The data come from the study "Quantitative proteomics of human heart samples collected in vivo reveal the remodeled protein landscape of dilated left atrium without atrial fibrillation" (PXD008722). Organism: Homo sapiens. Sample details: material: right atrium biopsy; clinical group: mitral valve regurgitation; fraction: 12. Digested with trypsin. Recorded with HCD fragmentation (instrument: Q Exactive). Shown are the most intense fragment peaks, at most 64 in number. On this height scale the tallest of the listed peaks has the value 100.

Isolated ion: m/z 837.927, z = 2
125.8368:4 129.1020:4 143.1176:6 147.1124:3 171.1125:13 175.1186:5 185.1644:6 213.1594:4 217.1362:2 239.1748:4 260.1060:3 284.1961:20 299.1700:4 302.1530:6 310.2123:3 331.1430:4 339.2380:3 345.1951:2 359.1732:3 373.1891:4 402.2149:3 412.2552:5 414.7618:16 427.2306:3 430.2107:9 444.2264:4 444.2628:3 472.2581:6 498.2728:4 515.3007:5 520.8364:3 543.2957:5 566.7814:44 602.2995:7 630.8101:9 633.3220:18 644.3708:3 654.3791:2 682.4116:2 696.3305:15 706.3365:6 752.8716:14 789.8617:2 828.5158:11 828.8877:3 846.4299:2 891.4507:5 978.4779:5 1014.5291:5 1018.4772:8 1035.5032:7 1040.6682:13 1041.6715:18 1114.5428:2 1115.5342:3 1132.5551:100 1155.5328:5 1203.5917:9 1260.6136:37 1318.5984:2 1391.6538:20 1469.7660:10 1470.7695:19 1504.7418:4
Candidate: no confident match
Measured neutral mass: 1673.839 Da